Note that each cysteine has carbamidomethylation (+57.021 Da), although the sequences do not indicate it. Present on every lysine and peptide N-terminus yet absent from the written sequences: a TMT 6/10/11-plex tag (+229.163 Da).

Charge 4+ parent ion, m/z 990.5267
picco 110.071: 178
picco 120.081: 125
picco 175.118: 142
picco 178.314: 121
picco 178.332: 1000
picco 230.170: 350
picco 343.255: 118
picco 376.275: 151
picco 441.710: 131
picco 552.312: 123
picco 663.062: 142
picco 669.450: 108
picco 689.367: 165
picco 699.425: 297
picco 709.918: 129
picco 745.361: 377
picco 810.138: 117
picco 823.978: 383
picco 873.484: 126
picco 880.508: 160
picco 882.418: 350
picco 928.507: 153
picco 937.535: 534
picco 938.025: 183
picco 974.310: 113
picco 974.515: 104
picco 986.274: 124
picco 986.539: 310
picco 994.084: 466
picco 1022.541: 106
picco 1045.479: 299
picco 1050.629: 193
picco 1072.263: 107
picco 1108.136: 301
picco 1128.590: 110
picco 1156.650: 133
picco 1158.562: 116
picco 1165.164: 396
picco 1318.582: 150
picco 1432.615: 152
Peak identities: y1 = 175.118, y7 = 745.361, y8 = 882.418, y8^2+ = 441.710, y9 = 1045.479, y10 = 1158.562, y11 = 1318.582, y12 = 1432.615, b4 = 699.425, b8^2+ = 709.918, b10^2+ = 823.978, b11^2+ = 880.508, b12^2+ = 937.535, b13^2+ = 994.084, b14^2+ = 1050.629, b15^2+ = 1108.136, b16^2+ = 1165.164, b23^3+ = 1072.263, b16-17^2+ = 1156.650, prec-17^4+ = 986.274, imm(H) = 110.071, imm(F) = 120.081, intact tag = 230.170
Candidates:
* QLLDFSQKLDINLLDNVVNCLYHGEGAQQR (99%)
Calculated mass: 3958.0777 Da
Share of listed intensity explained: 63%
Bond coverage: 16 of 29
Source protein: Exportin-1 (XPO1, O14980)
Location: 15-44
Neutral mass: 3958.078 Da
Residues whose order the peaks leave open: Q1-D4, F5-K8, L9-D10, G24-Q29

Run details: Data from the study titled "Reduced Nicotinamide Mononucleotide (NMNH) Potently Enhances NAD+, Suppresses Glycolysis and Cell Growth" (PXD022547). This one is from Homo sapiens. Sample details: material: cultured cells. Digestion protease: trypsin. MS instrument: Orbitrap Fusion Lumos | fragmentation: HCD.